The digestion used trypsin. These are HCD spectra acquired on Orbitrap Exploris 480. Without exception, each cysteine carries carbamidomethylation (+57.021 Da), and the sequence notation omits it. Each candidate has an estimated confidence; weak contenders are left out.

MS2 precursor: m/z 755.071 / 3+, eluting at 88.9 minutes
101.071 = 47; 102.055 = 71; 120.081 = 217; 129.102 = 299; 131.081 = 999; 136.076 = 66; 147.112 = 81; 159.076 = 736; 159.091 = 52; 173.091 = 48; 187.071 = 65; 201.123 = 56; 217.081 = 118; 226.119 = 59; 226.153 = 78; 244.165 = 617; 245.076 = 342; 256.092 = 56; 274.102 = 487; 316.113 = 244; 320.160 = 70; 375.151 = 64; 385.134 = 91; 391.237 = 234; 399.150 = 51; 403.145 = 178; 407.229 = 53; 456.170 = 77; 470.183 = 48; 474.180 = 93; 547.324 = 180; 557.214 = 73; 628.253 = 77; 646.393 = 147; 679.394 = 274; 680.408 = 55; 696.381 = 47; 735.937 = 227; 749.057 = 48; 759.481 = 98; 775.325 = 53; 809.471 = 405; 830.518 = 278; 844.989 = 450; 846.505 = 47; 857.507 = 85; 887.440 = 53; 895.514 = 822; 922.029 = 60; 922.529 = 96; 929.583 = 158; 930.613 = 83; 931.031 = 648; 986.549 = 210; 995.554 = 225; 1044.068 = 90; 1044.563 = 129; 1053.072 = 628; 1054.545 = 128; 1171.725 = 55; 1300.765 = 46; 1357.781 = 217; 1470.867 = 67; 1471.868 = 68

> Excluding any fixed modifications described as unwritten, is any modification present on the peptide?
No reportable modification.

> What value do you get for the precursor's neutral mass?
2262.191 Da. Working: subtract the proton mass 1.00728 from the m/z, then multiply by 3.

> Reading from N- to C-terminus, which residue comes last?
K (lysine).

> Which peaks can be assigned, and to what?
a2 = 131.08, y17++ = 895.51, b2 = 159.08, y18++ = 931.03, y20++ = 1053.07, y2 = 244.17, b3 = 274.10, y16++ = 844.99, y15++ = 809.47, internal DE = 245.08, y1-H2O = 129.10, y8 = 830.52, y13++ = 679.39, internal ADE = 316.11, y3 = 391.24, y14++ = 735.94, y19++ = 995.55, imm(F) = 120.08, y13 = 1357.78, y19-H2O++ = 986.55, y5 = 547.32, b4 = 403.15, y9 = 929.58, y6 = 646.39, y20-NH3++ = 1044.56, internal DE-CO = 217.08, y7 = 759.48, y18-NH3++ = 922.53, b5 = 474.18, b4-H2O = 385.13, y20-H2O++ = 1044.07, y1 = 147.11, y2-H2O = 226.15, b7-H2O = 628.25, b5-H2O = 456.17, b6-H2O = 557.21, imm(E) = 102.06, internal TAF = 320.16, y14 M+1 = 1471.87, y14 = 1470.87, internal AD = 187.07, a4 = 375.15, y18-H2O++ = 922.03, b3-H2O = 256.09, y11 = 1171.73, b8-H2O = 775.33, parent-H2O+++ = 749.06, internal AT = 173.09, y12 = 1300.77

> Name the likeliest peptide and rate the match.
SADEATAFIGENKVAIVGVFPK 0.99

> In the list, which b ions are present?
b2, b3, b4 and b5.